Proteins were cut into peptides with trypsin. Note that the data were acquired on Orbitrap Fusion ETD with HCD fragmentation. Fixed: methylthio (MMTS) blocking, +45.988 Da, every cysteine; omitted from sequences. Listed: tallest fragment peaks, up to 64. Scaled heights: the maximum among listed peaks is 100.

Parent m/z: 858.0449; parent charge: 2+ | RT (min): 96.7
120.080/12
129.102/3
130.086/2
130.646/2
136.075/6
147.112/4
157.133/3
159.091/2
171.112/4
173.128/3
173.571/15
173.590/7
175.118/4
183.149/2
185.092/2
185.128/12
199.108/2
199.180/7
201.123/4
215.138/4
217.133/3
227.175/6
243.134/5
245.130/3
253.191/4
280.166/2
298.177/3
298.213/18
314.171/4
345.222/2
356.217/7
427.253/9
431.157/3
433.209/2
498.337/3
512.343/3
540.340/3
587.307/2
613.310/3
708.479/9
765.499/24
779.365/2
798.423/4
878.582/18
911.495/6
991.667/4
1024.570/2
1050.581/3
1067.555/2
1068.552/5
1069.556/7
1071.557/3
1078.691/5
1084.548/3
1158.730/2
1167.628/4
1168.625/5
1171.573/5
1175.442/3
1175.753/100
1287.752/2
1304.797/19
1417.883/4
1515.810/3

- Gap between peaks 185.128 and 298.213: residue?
  Gap: 113.085 | Match: leucine or isoleucine (L/I) | Residue mass: 113.084

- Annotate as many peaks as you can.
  {"y1 +R": 175.118, "y4 +PLL": 498.337, "y6 +PL": 708.479, "y7 +G": 765.499, "y8 +L": 878.582, "y9 +I": 991.667, "y10 +S": 1078.691, "y11 +P": 1175.753, "y12 +E": 1304.797, "y13 +L": 1417.883, "b2 +LA": 185.128, "b3 +L": 298.213, "b5 +LE": 540.340, "y11-NH3": 1158.730, "y12-NH3": 1287.752, "a2": 157.133, "a5": 512.343, "LG internal": 171.112, "SI-CO internal": 173.128, "PS internal": 185.092, "LL-CO internal": 199.180, "SI internal": 201.123, "LE-CO internal": 215.138, "LL internal": 227.175, "LE internal": 243.134, "PSI-H2O internal": 280.166, "PSI internal": 298.177, "LLE internal": 356.217, "ALLE internal": 427.253}

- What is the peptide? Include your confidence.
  {"LALLEPSILGPLPLLR": "99%"}